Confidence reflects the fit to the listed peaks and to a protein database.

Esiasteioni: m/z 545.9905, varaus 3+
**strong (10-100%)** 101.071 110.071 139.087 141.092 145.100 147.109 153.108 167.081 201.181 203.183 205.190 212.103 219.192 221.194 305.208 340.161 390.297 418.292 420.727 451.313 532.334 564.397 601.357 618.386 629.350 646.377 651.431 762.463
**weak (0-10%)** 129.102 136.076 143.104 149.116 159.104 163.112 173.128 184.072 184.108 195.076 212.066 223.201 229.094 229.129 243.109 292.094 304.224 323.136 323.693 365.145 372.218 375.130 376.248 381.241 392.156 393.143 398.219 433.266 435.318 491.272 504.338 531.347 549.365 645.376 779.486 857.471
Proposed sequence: [+304.2054]-INNPNQSIK[+304.2054] 99%
Elemental formula: C57[13C]14H122N20[15N]2O21; Precursor error: -4.2 ppm; Intensity explained: 51%; Backbone bonds with an ion: 7 of 8; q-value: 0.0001; Precursor neutral mass: 1634.950 Da; Order not fixed by the main ion series: P4-N5
Assigned peaks:
- y1, 451.313
- b3, 646.377
- b1, 418.292
- b2, 532.334
- whole tag, 305.208
- internal NP, 212.103
- y2, 564.397
- y3, 651.431
- b3-NH3, 629.350
- Q immonium, 101.071
- a3, 618.386
- a1, 390.297
- y4-NH3, 762.463
- internal PNQ, 340.161
- internal NP-CO, 184.108
- b5, 857.471
- a2, 504.338
- y4, 779.486
- y4-H2O 2+, 381.241

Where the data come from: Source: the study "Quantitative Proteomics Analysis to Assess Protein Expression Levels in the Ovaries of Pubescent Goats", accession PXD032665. Taxonomy: Capra hircus. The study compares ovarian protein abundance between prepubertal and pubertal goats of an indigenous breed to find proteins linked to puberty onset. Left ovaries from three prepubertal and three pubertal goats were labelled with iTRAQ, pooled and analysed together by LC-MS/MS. The sample: strain: Anhui white goat; material: ovary; itraq mix: prepubertal and pubertal ovaries. Proteins were cut into peptides with trypsin. Recorded on Q Exactive HF.